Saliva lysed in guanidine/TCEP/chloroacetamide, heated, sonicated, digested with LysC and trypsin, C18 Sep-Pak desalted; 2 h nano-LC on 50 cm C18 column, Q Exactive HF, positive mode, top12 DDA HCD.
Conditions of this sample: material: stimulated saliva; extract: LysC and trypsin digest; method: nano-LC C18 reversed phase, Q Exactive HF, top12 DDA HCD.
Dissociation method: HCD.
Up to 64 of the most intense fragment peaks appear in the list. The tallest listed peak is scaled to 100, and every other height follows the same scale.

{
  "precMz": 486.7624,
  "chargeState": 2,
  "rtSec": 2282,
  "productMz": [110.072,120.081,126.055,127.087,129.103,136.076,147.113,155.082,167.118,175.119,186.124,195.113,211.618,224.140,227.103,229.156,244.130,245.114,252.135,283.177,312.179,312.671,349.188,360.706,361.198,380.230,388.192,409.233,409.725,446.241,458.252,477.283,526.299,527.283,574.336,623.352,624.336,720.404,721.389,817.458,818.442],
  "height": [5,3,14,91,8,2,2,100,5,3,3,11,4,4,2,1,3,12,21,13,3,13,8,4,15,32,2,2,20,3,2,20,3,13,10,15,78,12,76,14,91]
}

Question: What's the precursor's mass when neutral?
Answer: The m/z less the proton mass (1.00728), all multiplied by 2, is 971.510 Da.

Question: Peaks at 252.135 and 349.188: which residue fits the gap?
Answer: The residue matching the gap of 97.053 is proline (P), residue mass 97.053.

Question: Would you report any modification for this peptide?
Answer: Yes. Modification(s): deamidation on Q8.

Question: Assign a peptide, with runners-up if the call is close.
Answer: GPPPPPGQ(+0.98)PK (confident, 99%)

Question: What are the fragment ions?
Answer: b2 (155.082); a2 (127.087); y8 (818.442); y6 (624.336); y7 (721.389); b3 (252.135); y8²⁺ (409.725); y7²⁺ (361.198); y5 (527.283); y6²⁺ (312.671); int(PP) (195.113); b4 (349.188); y1-H2O (129.103); int(PP-CO) (167.118); a3 (224.140); b5 (446.241); y1 (147.113); int(Q(+0.98)P) (227.103); y9²⁺ (458.252)